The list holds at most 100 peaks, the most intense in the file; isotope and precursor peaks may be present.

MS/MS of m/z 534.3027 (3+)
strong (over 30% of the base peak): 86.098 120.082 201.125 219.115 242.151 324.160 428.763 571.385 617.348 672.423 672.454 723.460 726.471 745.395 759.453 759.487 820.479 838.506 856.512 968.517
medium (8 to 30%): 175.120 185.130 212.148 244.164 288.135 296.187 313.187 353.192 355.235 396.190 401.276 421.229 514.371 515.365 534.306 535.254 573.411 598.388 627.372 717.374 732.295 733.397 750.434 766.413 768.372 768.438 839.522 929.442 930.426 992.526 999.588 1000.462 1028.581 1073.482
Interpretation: FALQLGDPSTGLLIR
Posterior probability: 99%
Runners-up: none in contention
Mods: none
Molecular formula: C73H121N19O21
Calculated monoisotopic mass: 1599.8984 Da
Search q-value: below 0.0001
Taxon: Homo sapiens
Measured neutral mass: 1599.886 Da
Order taken from the database: F1-A2, L3-L5, G6-D7
Fragment assignments:
175.12: y1
514.37: y4
571.39: y5
672.45: y6
759.49: y7
856.51: y8
428.76: y8++
1028.58: y10
219.12: b2
745.40: b7
838.51: y8-H2O
313.19: internal ALQ
355.24: internal LQL
86.10: Imm-L/I
120.08: Imm-F

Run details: The sample material stems from Homo sapiens. The sample: strain: 201B7 induced pluripotent stem cell line (passage 32); material: cell lysate tryptic digest. The protease here was trypsin. The experiment used TripleTOF 5600 as its mass spectrometer.